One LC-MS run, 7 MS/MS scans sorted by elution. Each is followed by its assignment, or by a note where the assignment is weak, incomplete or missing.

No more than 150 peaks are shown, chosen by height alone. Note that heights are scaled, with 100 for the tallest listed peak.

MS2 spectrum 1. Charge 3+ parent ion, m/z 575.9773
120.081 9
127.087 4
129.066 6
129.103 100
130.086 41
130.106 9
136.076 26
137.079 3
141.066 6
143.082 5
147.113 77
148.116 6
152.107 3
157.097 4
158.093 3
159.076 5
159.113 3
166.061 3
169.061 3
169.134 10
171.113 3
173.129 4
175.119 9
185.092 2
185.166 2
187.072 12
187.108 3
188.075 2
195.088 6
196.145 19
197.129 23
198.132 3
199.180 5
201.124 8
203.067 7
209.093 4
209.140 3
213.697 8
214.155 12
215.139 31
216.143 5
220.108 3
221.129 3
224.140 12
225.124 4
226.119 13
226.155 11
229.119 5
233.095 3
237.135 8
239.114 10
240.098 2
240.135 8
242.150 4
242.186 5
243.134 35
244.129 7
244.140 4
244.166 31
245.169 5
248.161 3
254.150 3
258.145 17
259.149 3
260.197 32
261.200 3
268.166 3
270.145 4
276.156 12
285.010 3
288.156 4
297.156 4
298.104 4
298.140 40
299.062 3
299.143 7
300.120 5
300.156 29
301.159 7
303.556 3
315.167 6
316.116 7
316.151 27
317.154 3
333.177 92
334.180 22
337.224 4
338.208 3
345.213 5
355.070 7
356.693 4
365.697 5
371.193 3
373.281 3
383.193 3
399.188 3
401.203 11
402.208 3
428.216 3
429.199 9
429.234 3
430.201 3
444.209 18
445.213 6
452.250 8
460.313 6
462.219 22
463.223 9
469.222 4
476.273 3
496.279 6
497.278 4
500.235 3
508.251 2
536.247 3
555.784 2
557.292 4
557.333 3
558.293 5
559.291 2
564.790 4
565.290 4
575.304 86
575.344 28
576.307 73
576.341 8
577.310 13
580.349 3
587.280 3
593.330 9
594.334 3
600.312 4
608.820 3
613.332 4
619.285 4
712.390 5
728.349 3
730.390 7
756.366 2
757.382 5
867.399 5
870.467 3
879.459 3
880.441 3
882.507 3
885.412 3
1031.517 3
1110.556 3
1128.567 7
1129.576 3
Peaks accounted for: 147.113 is y1, 244.166 is y2, 345.213 is y3, 593.330 is y5, 730.390 is y6, 365.697 is y6++, 1031.517 is y9, 1128.567 is y10, 564.790 is y10++, 242.150 is b2, 129.103 is y1-H2O, 130.086 is y1-NH3, 226.155 is y2-H2O, 356.693 is y6-H2O++, 1110.556 is y10-H2O, 555.784 is y10-H2O++, 224.140 is b2-H2O, 225.124 is b2-NH3, 337.224 is b3-H2O, 338.208 is b3-NH3, 452.250 is b4-H2O, 580.349 is b5-H2O, 879.459 is b8-H2O, 880.441 is b8-NH3, 558.293 is b10-H2O++, 608.820 is b11-H2O++, 214.155 is a2, 300.120 is internal-PSD, 399.188 is internal-PSDV, 428.216 is internal-DKPS, 536.247 is internal-PSDVH, 120.081 is imm F, 130.106 is y1-H2O M+1, 148.116 is y1 M+1, 245.169 is y2 M+1, 565.290 is y10++ M+1, 594.334 is y5 M+1, 1129.576 is y10 M+1
Best hit: QLIDKPSDVHTFTPK
Confidence in the match: 99%
PTMs: none | Molecular formula: C78H124N20O24 | Neutral mass: 1724.910 Da

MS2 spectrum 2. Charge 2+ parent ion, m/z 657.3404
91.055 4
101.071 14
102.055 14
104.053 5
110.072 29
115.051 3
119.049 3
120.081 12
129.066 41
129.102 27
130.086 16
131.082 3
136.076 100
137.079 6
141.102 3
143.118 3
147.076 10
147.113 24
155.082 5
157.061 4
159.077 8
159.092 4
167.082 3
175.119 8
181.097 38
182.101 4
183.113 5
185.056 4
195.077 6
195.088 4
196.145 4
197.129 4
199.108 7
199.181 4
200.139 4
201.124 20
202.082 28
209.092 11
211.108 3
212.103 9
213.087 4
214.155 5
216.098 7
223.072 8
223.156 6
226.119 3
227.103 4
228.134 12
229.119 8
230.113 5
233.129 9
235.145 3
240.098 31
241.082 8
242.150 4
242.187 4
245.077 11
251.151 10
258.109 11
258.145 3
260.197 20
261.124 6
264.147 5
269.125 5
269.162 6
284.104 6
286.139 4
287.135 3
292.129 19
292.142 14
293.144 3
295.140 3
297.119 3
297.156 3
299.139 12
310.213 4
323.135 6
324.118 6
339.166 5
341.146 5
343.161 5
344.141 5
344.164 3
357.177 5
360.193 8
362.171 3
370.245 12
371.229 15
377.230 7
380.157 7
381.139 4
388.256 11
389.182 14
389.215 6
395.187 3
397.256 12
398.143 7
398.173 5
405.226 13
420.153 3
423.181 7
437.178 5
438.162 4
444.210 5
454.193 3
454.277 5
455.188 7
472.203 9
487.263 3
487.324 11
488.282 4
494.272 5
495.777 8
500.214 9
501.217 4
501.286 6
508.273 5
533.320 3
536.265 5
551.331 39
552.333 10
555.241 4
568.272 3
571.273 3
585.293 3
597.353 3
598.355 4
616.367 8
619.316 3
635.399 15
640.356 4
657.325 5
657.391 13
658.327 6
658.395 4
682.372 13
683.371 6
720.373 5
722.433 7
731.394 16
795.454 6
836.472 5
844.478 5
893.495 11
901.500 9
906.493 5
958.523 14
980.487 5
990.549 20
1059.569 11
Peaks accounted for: 147.113 is y1, 260.197 is y2, 397.256 is y3, 454.277 is y4, 551.331 is y5, 682.372 is y6, 795.454 is y7, 227.103 is b2, 129.102 is y1-H2O, 130.086 is y1-NH3, 242.187 is y2-H2O, 906.493 is y8-NH3, 209.092 is b2-H2O, 500.214 is b4-H2O, 102.055 is a1, 199.108 is a2, 362.171 is a3, 292.142 is internal-PGH, 389.182 is internal-PYQ, 405.226 is internal-PGHI, 423.181 is internal-MPGH, 101.071 is imm Q, 104.053 is imm M, 110.072 is imm H, 136.076 is imm Y, 137.079 is imm Y M+1, 293.144 is internal-PGH M+1, 501.217 is b4-H2O M+1, 552.333 is y5 M+1, 683.371 is y6 M+1
Best hit: EPYQIMPGHIK picked at isotope +1
Confidence in the match: 99%
PTMs: none | Molecular formula: C60H93N15O16S | Neutral mass: 1312.666 Da (M+1 peak)

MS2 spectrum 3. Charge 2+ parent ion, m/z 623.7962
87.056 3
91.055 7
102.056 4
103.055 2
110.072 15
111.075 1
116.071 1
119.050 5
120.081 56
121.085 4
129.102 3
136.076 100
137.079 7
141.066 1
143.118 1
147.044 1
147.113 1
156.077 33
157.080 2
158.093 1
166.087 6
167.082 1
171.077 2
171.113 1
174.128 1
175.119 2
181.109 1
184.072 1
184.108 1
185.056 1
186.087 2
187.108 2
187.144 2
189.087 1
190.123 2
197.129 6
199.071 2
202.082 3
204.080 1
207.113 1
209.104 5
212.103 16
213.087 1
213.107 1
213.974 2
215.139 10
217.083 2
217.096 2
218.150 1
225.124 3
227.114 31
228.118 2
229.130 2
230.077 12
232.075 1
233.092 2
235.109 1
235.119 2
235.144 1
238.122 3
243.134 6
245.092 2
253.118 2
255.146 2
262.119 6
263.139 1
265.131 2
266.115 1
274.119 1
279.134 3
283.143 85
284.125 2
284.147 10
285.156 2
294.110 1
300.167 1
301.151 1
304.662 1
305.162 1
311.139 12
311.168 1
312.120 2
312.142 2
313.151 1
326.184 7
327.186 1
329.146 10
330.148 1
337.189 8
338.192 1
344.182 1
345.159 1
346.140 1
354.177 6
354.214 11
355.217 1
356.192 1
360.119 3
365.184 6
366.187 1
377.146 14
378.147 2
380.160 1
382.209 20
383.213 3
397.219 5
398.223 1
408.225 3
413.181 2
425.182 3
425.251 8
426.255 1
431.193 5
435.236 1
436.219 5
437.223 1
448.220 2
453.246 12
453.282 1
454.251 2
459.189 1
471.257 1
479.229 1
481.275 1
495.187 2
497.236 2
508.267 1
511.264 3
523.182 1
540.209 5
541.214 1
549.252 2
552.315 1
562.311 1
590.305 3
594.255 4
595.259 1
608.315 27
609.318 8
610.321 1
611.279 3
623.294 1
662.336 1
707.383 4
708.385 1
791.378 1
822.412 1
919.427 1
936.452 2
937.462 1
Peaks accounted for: 156.077 is y1, 227.114 is y2, 326.184 is y3, 397.219 is y4, 511.264 is y5, 608.315 is y6, 304.662 is y6++, 707.383 is y7, 822.412 is y8, 936.452 is y9, 311.139 is b2, 425.182 is b3, 540.209 is b4, 209.104 is y2-H2O, 919.427 is y9-NH3, 523.182 is b4-NH3, 283.143 is a2, 143.118 is internal-AV-CO, 158.093 is internal-NA-CO, 171.113 is internal-AV, 184.108 is internal-PN-CO, 186.087 is internal-NA, 197.129 is internal-VP, 202.082 is internal-ND-CO, 212.103 is internal-PN, 230.077 is internal-ND, 262.119 is internal-FN, 285.156 is internal-NAV, 329.146 is internal-NDV, 356.192 is internal-NAVA, 377.146 is internal-FND, 382.209 is internal-VPNA, 453.246 is internal-PNAVA, 87.056 is imm N, 110.072 is imm H, 120.081 is imm F, 136.076 is imm Y, 111.075 is imm H M+1, 121.085 is imm F M+1, 137.079 is imm Y M+1, 157.080 is y1 M+1, 213.107 is internal-PN M+1, 228.118 is y2 M+1, 284.147 is a2 M+1, 312.142 is b2 M+1, 327.186 is y3 M+1, 330.148 is internal-NDV M+1, 378.147 is internal-FND M+1, 383.213 is internal-VPNA M+1, 398.223 is y4 M+1, 454.251 is internal-PNAVA M+1, 541.214 is b4 M+1, 609.318 is y6 M+1, 610.321 is y6 M+2, 708.385 is y7 M+1, 937.462 is y9 M+1
Best hit: YFNDVPNAVAH
Confidence in the match: 99%
PTMs: none | Molecular formula: C57H79N15O17 | Neutral mass: 1245.578 Da

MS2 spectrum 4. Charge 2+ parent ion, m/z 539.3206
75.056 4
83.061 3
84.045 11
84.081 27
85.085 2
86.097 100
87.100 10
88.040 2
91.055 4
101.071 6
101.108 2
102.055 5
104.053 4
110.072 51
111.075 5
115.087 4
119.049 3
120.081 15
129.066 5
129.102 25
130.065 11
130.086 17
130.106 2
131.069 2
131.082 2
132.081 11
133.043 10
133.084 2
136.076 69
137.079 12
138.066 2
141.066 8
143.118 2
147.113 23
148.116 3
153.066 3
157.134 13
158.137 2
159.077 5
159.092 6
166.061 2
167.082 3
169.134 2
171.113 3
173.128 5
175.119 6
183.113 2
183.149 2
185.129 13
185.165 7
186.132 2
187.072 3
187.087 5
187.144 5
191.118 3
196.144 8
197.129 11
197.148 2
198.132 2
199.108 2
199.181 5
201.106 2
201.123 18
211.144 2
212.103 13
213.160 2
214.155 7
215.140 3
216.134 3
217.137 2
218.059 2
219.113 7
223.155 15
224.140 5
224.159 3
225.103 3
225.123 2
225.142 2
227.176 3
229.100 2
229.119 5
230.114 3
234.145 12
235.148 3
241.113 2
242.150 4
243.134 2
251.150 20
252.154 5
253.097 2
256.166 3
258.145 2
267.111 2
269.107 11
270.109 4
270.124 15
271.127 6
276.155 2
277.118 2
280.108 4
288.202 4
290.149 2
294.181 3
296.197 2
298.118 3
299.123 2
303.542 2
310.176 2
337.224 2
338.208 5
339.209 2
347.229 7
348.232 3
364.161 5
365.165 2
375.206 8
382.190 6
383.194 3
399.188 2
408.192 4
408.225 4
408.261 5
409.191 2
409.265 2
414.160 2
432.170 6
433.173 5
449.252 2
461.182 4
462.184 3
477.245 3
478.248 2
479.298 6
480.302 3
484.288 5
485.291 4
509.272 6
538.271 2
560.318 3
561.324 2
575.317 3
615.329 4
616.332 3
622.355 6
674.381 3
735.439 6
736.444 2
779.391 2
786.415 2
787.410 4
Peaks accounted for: 147.113 is y1, 294.181 is y2, 408.225 is y4, 509.272 is y5, 622.355 is y6, 735.439 is y7, 159.077 is b2, 230.114 is b3, 129.102 is y1-H2O, 130.086 is y1-NH3, 141.066 is b2-H2O, 212.103 is b3-H2O, 131.082 is a2, 84.081 is imm K-NH3, 86.097 is imm L/I, 101.108 is imm K, 120.081 is imm F, 85.085 is imm K-NH3 M+1, 87.100 is imm L/I M+1, 130.106 is y1-H2O M+1, 148.116 is y1 M+1, 736.444 is y7 M+1
Best hit: GTAILITGGFK
Confidence in the match: 95%
PTMs: none | Molecular formula: C50H84N12O14 | Neutral mass: 1076.627 Da

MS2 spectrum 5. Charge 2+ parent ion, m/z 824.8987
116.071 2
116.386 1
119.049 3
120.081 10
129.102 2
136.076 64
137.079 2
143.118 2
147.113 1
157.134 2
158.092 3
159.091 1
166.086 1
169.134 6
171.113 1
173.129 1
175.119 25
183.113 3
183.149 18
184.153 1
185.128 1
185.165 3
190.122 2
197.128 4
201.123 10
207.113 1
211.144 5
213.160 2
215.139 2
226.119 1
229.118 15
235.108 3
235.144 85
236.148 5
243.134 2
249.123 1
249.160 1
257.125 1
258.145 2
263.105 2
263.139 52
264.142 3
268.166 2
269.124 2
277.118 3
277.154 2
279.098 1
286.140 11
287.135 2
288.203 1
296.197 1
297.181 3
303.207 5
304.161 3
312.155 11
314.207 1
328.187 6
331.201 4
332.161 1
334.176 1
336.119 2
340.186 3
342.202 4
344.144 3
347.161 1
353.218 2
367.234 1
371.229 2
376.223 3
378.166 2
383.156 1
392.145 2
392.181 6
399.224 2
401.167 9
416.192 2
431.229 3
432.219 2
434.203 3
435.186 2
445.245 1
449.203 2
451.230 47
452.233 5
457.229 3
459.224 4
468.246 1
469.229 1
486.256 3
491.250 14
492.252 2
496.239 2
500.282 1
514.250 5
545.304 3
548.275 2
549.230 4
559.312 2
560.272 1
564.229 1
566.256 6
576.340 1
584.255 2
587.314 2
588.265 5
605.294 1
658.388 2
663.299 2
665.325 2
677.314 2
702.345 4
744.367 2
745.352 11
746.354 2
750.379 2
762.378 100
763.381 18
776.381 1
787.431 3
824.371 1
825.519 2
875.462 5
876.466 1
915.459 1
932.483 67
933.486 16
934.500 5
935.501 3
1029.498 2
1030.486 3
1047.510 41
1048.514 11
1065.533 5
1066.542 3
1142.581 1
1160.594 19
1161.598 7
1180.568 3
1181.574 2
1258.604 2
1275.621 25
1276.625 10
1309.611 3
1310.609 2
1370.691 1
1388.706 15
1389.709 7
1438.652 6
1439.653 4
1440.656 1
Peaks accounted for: 175.119 is y1, 304.161 is y2, 432.219 is y4, 545.304 is y5, 658.388 is y6, 787.431 is y7, 1065.533 is y9, 1180.568 is y10, 1309.611 is y11, 1438.652 is y12, 211.144 is b2, 340.186 is b3, 469.229 is b4, 584.255 is b5, 158.092 is y1-NH3, 287.135 is y2-NH3, 183.149 is a2, 120.081 is imm F, 184.153 is a2 M+1, 1066.542 is y9 M+1, 1181.574 is y10 M+1, 1310.609 is y11 M+1, 1439.653 is y12 M+1, 1440.656 is y12 M+2
Best hit: PIEEDMFEIIAGER
Confidence in the match: 95%
PTMs: none | Molecular formula: C72H113N17O25S | Neutral mass: 1647.783 Da

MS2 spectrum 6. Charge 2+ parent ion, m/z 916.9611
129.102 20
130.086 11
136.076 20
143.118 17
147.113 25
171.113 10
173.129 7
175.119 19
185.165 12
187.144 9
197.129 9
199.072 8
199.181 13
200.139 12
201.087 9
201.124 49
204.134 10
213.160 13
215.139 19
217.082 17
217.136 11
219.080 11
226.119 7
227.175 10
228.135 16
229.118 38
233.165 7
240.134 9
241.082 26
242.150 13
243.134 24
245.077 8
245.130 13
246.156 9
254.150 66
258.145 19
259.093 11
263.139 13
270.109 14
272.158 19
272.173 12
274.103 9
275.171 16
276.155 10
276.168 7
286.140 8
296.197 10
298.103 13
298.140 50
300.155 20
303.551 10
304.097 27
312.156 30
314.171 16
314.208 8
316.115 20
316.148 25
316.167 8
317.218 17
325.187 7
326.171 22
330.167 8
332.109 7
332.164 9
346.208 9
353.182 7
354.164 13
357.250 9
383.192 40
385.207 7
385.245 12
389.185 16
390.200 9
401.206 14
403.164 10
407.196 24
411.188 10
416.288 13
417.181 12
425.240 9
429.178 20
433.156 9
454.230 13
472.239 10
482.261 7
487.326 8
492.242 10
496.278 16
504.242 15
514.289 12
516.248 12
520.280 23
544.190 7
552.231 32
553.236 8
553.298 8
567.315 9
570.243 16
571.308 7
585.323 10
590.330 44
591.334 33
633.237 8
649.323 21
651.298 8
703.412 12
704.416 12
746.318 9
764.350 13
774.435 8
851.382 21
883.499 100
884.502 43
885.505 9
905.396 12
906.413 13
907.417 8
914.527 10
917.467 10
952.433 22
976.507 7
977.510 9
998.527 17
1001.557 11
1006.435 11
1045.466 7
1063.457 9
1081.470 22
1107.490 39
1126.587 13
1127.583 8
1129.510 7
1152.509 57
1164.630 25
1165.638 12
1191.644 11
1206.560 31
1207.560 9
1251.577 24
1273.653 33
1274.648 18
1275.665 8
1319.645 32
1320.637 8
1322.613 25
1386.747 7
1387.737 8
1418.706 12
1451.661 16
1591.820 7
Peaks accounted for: 175.119 is y1, 272.173 is y2, 883.499 is y8, 998.527 is y9, 1126.587 is y10, 1273.653 is y11, 1386.747 is y12, 229.118 is b2, 316.148 is b3, 298.140 is b3-H2O, 429.178 is b4-H2O, 201.124 is a2, 884.502 is y8 M+1, 885.505 is y8 M+2, 1127.583 is y10 M+1, 1274.648 is y11 M+1
Best hit: DISMIFQDPLSSLNPR
Confidence in the match: 99%
PTMs: none | Molecular formula: C80H129N21O26S | Neutral mass: 1831.908 Da

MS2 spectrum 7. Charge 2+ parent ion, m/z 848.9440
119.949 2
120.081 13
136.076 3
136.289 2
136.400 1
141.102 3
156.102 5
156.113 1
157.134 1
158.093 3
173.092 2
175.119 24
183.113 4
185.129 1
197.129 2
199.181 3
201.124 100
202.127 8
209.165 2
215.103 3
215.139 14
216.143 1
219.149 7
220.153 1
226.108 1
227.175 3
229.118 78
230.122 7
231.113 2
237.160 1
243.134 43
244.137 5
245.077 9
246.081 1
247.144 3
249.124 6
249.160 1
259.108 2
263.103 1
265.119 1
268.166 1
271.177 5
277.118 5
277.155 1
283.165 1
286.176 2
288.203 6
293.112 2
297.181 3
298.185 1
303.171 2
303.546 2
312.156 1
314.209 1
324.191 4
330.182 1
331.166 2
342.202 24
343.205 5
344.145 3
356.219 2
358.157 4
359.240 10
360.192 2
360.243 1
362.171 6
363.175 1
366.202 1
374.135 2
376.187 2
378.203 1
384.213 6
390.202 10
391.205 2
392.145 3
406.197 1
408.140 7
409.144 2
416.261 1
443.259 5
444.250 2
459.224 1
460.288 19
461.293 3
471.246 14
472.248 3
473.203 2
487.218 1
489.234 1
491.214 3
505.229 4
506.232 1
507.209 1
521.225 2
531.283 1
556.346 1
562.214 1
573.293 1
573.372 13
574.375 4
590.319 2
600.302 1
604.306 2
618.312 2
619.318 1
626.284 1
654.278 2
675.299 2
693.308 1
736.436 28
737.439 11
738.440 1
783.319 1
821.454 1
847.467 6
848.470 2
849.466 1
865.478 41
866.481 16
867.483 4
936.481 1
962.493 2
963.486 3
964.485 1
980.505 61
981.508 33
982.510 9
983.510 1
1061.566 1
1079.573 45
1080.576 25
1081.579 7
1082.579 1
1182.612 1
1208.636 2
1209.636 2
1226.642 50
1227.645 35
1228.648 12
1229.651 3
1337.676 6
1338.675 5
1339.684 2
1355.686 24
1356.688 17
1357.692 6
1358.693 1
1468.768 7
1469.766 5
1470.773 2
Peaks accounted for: 736.436 is y6, 980.505 is y8, 1079.573 is y9, 1355.686 is y11, 1468.768 is y12, 229.118 is b2, 342.202 is b3, 618.312 is b5, 962.493 is y8-H2O, 963.486 is y8-NH3, 1061.566 is y9-H2O, 531.283 is y9-H2O++, 1337.676 is y11-H2O, 324.191 is b3-H2O, 600.302 is b5-H2O, 201.124 is a2, 314.209 is a3, 590.319 is a5, 245.077 is internal-ED, 249.124 is internal-FE-CO, 249.160 is internal-YI-CO, 259.108 is internal-FE-H2O, 277.118 is internal-FE, 277.155 is internal-YI, 344.145 is internal-VED, 376.187 is internal-DIF, 390.202 is internal-IFE, 505.229 is internal-DIFE, 120.081 is imm F, 136.076 is imm Y, 202.127 is a2 M+1, 230.122 is b2 M+1, 246.081 is internal-ED M+1, 343.205 is b3 M+1, 391.205 is internal-IFE M+1, 506.232 is internal-DIFE M+1, 619.318 is b5 M+1, 737.439 is y6 M+1, 738.440 is y6 M+2, 964.485 is y8-NH3 M+1, 981.508 is y8 M+1, 982.510 is y8 M+2, 983.510 is y8 M+3, 1080.576 is y9 M+1, 1081.579 is y9 M+2, 1082.579 is y9 M+3, 1338.675 is y11-H2O M+1, 1339.684 is y11-H2O M+2, 1356.688 is y11 M+1, 1357.692 is y11 M+2, 1358.693 is y11 M+3, 1469.766 is y12 M+1, 1470.773 is y12 M+2
Best hit: LDIFEVEDKYINAK
Confidence in the match: 35%
Close rivals: something else (65%)
Neutral mass: 1695.873 Da

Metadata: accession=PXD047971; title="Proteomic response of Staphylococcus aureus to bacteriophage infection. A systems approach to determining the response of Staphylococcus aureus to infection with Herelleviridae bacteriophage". Sample organism: Staphylococcus aureus. The study asks how a phage-resistant clinical Staphylococcus aureus strain of sequence type 239 responds to infection with a Herelleviridae phage. Exponential cultures were either infected with phage vB_SauM-515A1 at MOI 10 or left uninfected for 30 min, in three biological replicates, and analysed by proteomics alongside transcriptomics. Digestion: trypsin. Which instrument? Q Exactive HF.